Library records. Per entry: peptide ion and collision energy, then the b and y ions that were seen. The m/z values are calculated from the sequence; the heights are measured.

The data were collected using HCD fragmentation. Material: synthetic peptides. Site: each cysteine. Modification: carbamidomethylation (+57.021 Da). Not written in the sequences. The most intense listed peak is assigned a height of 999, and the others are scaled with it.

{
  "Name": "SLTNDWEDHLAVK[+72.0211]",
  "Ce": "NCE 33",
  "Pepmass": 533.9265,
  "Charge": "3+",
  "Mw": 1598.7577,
  "mz": [110.071, 201.123, 302.171, 442.230, 535.269, 592.783, 641.789, 649.804, 691.323, 700.328, 883.452, 1069.531, 1184.558, 1298.601],
  "intensity": [182, 999, 118, 101, 328, 319, 163, 313, 99, 453, 968, 605, 557, 68],
  "assignment": ["y1^2+", "b2", "b3", "y7^2+", "y8^2+", "y9^2+", "b11^2+", "y10^2+", "b12^2+", "y11^2+", "y7", "y8", "y9", "y10"]
}

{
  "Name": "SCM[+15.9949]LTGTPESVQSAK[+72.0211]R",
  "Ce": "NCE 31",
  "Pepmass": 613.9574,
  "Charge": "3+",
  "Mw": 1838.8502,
  "mz": [175.119, 331.185, 375.235, 380.719, 424.235, 446.272, 533.304, 537.283, 587.807, 609.237, 661.363, 666.259, 760.431, 767.306, 847.463, 976.506, 1073.559, 1174.606, 1231.628, 1332.675],
  "intensity": [267, 90, 141, 20, 63, 248, 722, 242, 39, 6, 999, 113, 143, 6, 341, 48, 104, 4, 19, 4],
  "assignment": ["y1", "y5^2+", "y2", "y6^2+", "y7^2+", "y3", "y4", "y9^2+", "y10^2+", "b5", "y5", "b6", "y6", "b7", "y7", "y8", "y9", "y10", "y11", "y12"]
}

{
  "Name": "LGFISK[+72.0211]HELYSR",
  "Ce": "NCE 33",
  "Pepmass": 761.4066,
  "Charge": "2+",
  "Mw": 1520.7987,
  "mz": [171.113, 175.119, 262.151, 318.181, 402.704, 425.214, 502.762, 538.298, 546.278, 602.820, 667.341, 676.354, 704.865, 804.400, 984.515, 1004.516, 1091.548, 1204.632],
  "intensity": [88, 391, 75, 330, 84, 204, 55, 219, 192, 117, 329, 140, 171, 699, 102, 267, 999, 228],
  "assignment": ["b2", "y1", "y2", "b3", "y6^2+", "y3", "y7^2+", "y4", "y8^2+", "y9^2+", "y5", "y10^2+", "y11^2+", "y6", "b8", "y7", "y8", "y9"]
}

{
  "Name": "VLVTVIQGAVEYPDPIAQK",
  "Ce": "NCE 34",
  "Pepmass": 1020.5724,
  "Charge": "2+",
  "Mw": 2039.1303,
  "mz": [147.113, 213.160, 275.171, 312.228, 346.208, 413.276, 459.293, 512.344, 556.345, 625.428, 671.372, 753.487, 768.425, 810.508, 881.545, 931.488, 1060.531, 1159.599, 1230.636, 1287.658, 1415.717, 1528.801, 1627.869, 1728.917],
  "intensity": [73, 483, 81, 159, 277, 395, 14, 168, 999, 54, 38, 17, 560, 34, 28, 306, 168, 127, 71, 284, 82, 111, 28, 16],
  "assignment": ["y1", "b2", "y2", "b3", "y3", "b4", "y4", "b5", "y5", "b6", "y6", "b7", "y7", "b8", "b9", "y8", "y9", "y10", "y11", "y12", "y13", "y14", "y15", "y16"]
}

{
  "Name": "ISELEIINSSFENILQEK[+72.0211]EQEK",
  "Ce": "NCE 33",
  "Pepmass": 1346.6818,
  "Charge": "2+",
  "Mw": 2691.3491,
  "mz": [330.166, 404.214, 443.250, 533.257, 572.293, 685.377, 733.373, 862.415, 990.474, 1103.558],
  "intensity": [999, 261, 442, 334, 899, 363, 555, 605, 455, 326],
  "assignment": ["b3", "y3", "b4", "y4", "b5", "b6", "y5", "y6", "y7", "y8"]
}

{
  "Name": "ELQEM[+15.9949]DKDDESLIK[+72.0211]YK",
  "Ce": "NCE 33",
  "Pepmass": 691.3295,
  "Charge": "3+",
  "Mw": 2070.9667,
  "mz": [147.113, 243.134, 310.176, 510.292, 623.376, 647.271, 655.846, 736.460, 786.877, 823.492, 851.398, 952.535, 1067.562],
  "intensity": [393, 405, 583, 999, 815, 211, 126, 400, 150, 327, 195, 141, 150],
  "assignment": ["y1", "b2", "y2", "y3", "y4", "b5", "y10^2+", "y5", "y12^2+", "y6", "y13^2+", "y7", "y8"]
}

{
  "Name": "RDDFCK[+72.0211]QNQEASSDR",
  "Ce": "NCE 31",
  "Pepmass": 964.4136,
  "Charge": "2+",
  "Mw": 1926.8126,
  "mz": [175.119, 272.135, 290.146, 377.178, 387.162, 464.210, 535.247, 792.348, 819.844, 877.358, 906.391, 1022.436, 1034.450, 1234.566],
  "intensity": [167, 33, 7, 8, 89, 11, 25, 10, 2, 4, 6, 999, 6, 3],
  "assignment": ["y1", "b2", "y2", "y3", "b3", "y4", "y5", "y7", "b13^2+", "b14^2+", "y8", "b7", "y9", "y10"]
}

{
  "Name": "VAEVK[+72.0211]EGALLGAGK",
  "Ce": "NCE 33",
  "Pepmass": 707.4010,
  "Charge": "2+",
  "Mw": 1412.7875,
  "mz": [147.113, 171.113, 204.134, 300.155, 315.203, 399.224, 599.340, 728.383, 785.404, 815.462, 856.441, 969.525],
  "intensity": [329, 117, 114, 197, 135, 142, 395, 368, 384, 463, 999, 306],
  "assignment": ["y1", "b2", "y2", "b3", "y7^2+", "b4", "b5", "b6", "b7", "y9", "b8", "b9"]
}

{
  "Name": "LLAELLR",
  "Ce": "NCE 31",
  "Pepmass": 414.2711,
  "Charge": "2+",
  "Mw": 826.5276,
  "mz": [175.119, 227.175, 265.668, 288.203, 298.213, 301.187, 357.729, 401.287, 427.255, 530.330, 540.339, 601.367, 653.423, 714.451],
  "intensity": [113, 238, 1, 39, 25, 4, 12, 131, 19, 200, 5, 999, 1, 242],
  "assignment": ["y1", "b2", "y4^2+", "y2", "b3", "y5^2+", "y6^2+", "y3", "b4", "y4", "b5", "y5", "b6", "y6"]
}

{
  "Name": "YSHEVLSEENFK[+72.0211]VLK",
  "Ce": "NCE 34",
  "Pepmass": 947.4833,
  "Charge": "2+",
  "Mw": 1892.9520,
  "mz": [147.113, 251.103, 260.197, 359.265, 388.162, 517.204, 559.381, 616.273, 729.357, 816.389, 949.535, 1078.578, 1165.610, 1278.694, 1335.585, 1377.762, 1506.805],
  "intensity": [539, 137, 374, 209, 663, 999, 364, 902, 178, 213, 126, 218, 566, 476, 223, 272, 188],
  "assignment": ["y1", "b2", "y2", "y3", "b3", "b4", "y4", "b5", "b6", "b7", "y7", "y8", "y9", "y10", "b11", "y11", "y12"]
}

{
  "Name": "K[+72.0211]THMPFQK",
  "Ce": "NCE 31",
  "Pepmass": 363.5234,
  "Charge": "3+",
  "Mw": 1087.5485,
  "mz": [138.089, 147.113, 220.119, 260.150, 275.171, 285.639, 302.171, 325.670, 334.165, 394.200, 407.699, 422.240, 439.230, 444.723, 471.729, 519.293, 570.270, 650.333, 667.323, 787.392, 814.392, 888.440],
  "intensity": [4, 468, 172, 480, 280, 39, 114, 27, 11, 180, 104, 414, 981, 214, 8, 999, 276, 152, 13, 6, 56, 4],
  "assignment": ["y2^2+", "y1", "b3^2+", "y4^2+", "y2", "b4^2+", "b2", "y5^2+", "b5^2+", "y6^2+", "b6^2+", "y3", "b3", "y7^2+", "b7^2+", "y4", "b4", "y5", "b5", "y6", "b6", "y7"]
}

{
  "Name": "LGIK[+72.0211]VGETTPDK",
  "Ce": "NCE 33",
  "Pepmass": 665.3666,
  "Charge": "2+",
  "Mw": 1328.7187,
  "mz": [147.113, 171.113, 262.140, 284.197, 359.193, 460.240, 484.313, 523.772, 561.288, 580.314, 583.381, 690.330, 747.352, 846.420, 1046.536, 1159.620, 1216.642],
  "intensity": [181, 116, 80, 92, 803, 136, 197, 116, 100, 64, 44, 55, 999, 821, 515, 70, 135],
  "assignment": ["y1", "b2", "y2", "b3", "y3", "y4", "b4", "y9^2+", "y5", "y10^2+", "b5", "y6", "y7", "y8", "y9", "y10", "y11"]
}

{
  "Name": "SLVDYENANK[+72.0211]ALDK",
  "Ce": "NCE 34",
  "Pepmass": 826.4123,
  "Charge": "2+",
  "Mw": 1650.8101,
  "mz": [147.113, 201.123, 262.140, 300.192, 375.224, 415.219, 446.261, 646.377, 753.360, 760.420, 831.457, 945.500, 1074.543, 1237.606, 1277.601, 1352.633, 1451.701],
  "intensity": [250, 999, 236, 123, 156, 172, 285, 172, 40, 234, 163, 360, 349, 210, 96, 380, 101],
  "assignment": ["y1", "b2", "y2", "b3", "y3", "b4", "y4", "y5", "b13^2+", "y6", "y7", "y8", "y9", "y10", "b11", "y11", "y12"]
}